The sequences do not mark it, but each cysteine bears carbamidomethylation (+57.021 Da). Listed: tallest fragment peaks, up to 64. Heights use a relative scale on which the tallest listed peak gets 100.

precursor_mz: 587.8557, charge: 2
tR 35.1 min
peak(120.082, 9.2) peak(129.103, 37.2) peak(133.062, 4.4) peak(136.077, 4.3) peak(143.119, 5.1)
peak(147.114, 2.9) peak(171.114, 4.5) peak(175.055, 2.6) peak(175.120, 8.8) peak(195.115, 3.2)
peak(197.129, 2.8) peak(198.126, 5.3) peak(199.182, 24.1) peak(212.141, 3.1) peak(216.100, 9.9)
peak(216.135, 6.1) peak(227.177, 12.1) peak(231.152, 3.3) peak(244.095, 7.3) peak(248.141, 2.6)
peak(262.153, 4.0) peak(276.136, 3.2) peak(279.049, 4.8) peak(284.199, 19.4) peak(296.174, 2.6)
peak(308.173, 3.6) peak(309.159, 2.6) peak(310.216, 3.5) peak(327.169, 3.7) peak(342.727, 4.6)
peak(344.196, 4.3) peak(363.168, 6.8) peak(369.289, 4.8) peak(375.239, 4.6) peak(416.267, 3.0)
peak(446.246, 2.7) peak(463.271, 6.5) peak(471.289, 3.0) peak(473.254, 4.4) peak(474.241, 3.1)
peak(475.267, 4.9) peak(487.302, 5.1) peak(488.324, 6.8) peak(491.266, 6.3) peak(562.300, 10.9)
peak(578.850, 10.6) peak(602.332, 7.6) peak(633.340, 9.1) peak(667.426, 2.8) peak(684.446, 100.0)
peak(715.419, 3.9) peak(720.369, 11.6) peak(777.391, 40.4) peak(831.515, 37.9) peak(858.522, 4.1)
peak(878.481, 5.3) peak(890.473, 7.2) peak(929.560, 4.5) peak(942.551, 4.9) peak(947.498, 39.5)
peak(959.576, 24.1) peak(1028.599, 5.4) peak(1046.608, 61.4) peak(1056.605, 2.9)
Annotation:
| m/z | ion |
|---|---|
| 175.12 | y(1) |
| 262.15 | y(2) |
| 375.24 | y(3) |
| 488.32 | y(4) |
| 684.45 | y(6) |
| 342.73 | y(6)²⁺ |
| 831.52 | y(7) |
| 959.58 | y(8) |
| 1046.61 | y(9) |
| 216.14 | b(2) |
| 344.20 | b(3) |
| 491.27 | b(4) |
| 667.43 | y(6)-NH3 |
| 942.55 | y(8)-NH3 |
| 1028.60 | y(9)-H2O |
| 198.13 | b(2)-H2O |
| 327.17 | b(3)-NH3 |
| 473.25 | b(4)-H2O |
| 474.24 | b(4)-NH3 |
| 463.27 | a(4) |
| 578.85 | prec-H2O²⁺ |
| 197.13 | internal PV |
| 199.18 | internal IL-CO |
| 216.10 | internal SQ |
| 227.18 | internal IL |
| 248.14 | internal QF-CO |
| 276.14 | internal QF |
| 310.22 | internal PVI |
| 363.17 | internal SQF |
| 120.08 | imm. F |
Matches: {"KSQFPVILSR": "99%"}
PTMs: none
Molecular formula: C54H91N15O14
Matched intensity: 58%
From protein: Melanoma-associated antigen B10 (MAGEB10, Q96LZ2)
Location: 146-155
Taxon: Homo sapiens

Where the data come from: In terms of species, the sample is from Homo sapiens. The method of fragmentation was HCD.